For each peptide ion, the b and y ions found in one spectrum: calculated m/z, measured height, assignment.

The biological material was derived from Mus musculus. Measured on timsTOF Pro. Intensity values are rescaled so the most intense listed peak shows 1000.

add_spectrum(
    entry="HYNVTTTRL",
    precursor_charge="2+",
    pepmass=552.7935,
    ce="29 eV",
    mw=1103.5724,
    peak_mz=[301.130, 389.251, 415.172, 490.298, 514.241, 591.346, 615.289, 690.414, 716.336, 804.457, 817.384, 967.521],
    height=[330, 74, 120, 104, 178, 331, 182, 280, 69, 1000, 37, 515],
    assignment=["b(2)", "y(3)", "b(3)", "y(4)", "b(4)", "y(5)", "b(5)", "y(6)", "b(6)", "y(7)", "b(7)", "y(8)"]
)

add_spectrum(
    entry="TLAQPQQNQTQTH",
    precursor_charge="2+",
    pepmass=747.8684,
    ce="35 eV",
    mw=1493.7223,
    peak_mz=[414.235, 486.231, 511.287, 728.332, 767.405, 856.391, 984.449, 1081.502],
    height=[706, 441, 1000, 412, 721, 662, 559, 971],
    assignment=["b(4)", "y(4)", "b(5)", "y(6)", "b(7)", "y(7)", "y(8)", "y(9)"]
)

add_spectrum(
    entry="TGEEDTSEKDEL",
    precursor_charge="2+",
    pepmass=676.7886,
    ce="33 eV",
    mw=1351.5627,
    peak_mz=[376.171, 417.162, 504.266, 532.189, 633.236, 633.309, 720.268, 720.341, 821.389, 849.311, 936.416, 977.406, 1065.458, 1092.433],
    height=[97, 1000, 267, 583, 219, 247, 202, 458, 202, 85, 324, 101, 77, 247],
    assignment=["y(3)", "b(4)", "y(4)", "b(5)", "b(6)", "y(5)", "b(7)", "y(6)", "y(7)", "b(8)", "y(8)", "b(9)", "y(9)", "b(10)"]
)

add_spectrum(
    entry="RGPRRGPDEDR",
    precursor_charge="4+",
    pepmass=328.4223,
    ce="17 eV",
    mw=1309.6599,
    peak_mz=[311.183, 312.196, 316.138, 389.233, 419.188, 422.699, 467.284, 534.215, 568.781, 577.787, 631.268, 688.290],
    height=[161, 188, 237, 447, 1000, 240, 252, 586, 192, 304, 185, 167],
    assignment=["b(3)", "b(5)²⁺", "y(5)²⁺", "b(7)²⁺", "y(3)", "y(7)²⁺", "b(4)", "y(4)", "b(10)²⁺", "y(10)²⁺", "y(5)", "y(6)"]
)

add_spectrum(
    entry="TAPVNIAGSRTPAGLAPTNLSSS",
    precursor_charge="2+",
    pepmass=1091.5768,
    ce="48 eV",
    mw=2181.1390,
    peak_mz=[369.213, 483.256, 596.340, 667.377, 705.341, 724.399, 776.378, 889.463, 1068.580],
    height=[542, 1000, 434, 446, 879, 855, 626, 301, 614],
    assignment=["b(4)", "b(5)", "b(6)", "b(7)", "y(7)", "b(8)", "y(8)", "y(9)", "b(11)"]
)

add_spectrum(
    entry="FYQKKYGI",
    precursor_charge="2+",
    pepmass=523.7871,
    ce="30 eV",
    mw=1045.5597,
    peak_mz=[311.139, 352.187, 439.198, 480.282, 567.293, 608.377, 695.388, 736.435, 858.451, 899.499, 915.472],
    height=[659, 918, 326, 629, 74, 1000, 526, 511, 215, 637, 148],
    assignment=["b(2)", "y(3)", "b(3)", "y(4)", "b(4)", "y(5)", "b(5)", "y(6)", "b(6)", "y(7)", "b(7)"]
)

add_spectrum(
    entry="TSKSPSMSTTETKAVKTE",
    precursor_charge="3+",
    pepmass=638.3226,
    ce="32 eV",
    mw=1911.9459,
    peak_mz=[317.182, 404.214, 547.309, 588.299, 675.404, 755.377, 768.882, 776.451, 798.893, 862.940],
    height=[932, 835, 959, 644, 644, 1000, 315, 575, 753, 658],
    assignment=["b(3)", "b(4)", "y(5)", "b(6)", "y(6)", "y(14)²⁺", "b(15)²⁺", "y(7)", "y(15)²⁺", "y(16)²⁺"]
)

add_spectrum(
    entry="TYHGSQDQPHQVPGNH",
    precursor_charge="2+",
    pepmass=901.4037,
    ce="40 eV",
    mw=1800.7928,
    peak_mz=[402.177, 424.194, 523.262, 789.316, 885.433, 917.375],
    height=[371, 1000, 248, 333, 428, 743],
    assignment=["b(3)", "y(4)", "y(5)", "b(7)", "y(8)", "b(8)"]
)

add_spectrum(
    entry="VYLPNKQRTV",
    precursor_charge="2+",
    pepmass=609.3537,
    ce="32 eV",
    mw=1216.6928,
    peak_mz=[375.235, 376.223, 503.294, 631.389, 745.432, 842.484, 843.472, 955.568],
    height=[166, 103, 116, 325, 144, 1000, 137, 247],
    assignment=["y(3)", "b(3)", "y(4)", "y(5)", "y(6)", "y(7)", "b(7)", "y(8)"]
)

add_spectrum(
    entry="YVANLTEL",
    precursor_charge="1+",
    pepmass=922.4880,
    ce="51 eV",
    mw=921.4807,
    peak_mz=[334.176, 362.192, 448.219, 475.276, 561.303, 589.319, 660.356, 662.351, 791.393],
    height=[698, 597, 651, 745, 1000, 758, 215, 356, 255],
    assignment=["b(3)", "y(3)", "b(4)", "y(4)", "b(5)", "y(5)", "y(6)", "b(6)", "b(7)"]
)

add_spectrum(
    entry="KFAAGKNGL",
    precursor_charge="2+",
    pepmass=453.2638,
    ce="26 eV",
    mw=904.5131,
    peak_mz=[303.166, 347.208, 418.245, 431.261, 475.266, 488.283, 559.320, 603.361, 630.357, 717.404, 774.426, 777.425],
    height=[565, 322, 190, 327, 399, 315, 506, 369, 1000, 363, 143, 298],
    assignment=["y(3)", "b(3)", "b(4)", "y(4)", "b(5)", "y(5)", "y(6)", "b(6)", "y(7)", "b(7)", "b(8)", "y(8)"]
)

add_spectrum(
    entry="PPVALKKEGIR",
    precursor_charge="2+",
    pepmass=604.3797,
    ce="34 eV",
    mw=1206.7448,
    peak_mz=[365.218, 474.267, 602.362, 730.457, 843.541, 914.578, 1013.647, 1033.641],
    height=[489, 700, 711, 1000, 578, 600, 211, 511],
    assignment=["b(4)", "y(4)", "y(5)", "y(6)", "y(7)", "y(8)", "y(9)", "b(10)"]
)

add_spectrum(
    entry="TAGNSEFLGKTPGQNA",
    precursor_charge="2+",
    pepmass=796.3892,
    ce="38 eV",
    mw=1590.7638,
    peak_mz=[344.156, 431.188, 486.231, 560.231, 587.278, 707.299, 715.373, 772.395, 820.384, 877.405, 885.479, 1005.500, 1032.547],
    height=[761, 761, 911, 597, 507, 746, 328, 970, 313, 537, 1000, 687, 851],
    assignment=["b(4)", "b(5)", "y(5)", "b(6)", "y(6)", "b(7)", "y(7)", "y(8)", "b(8)", "b(9)", "y(9)", "b(10)", "y(10)"]
)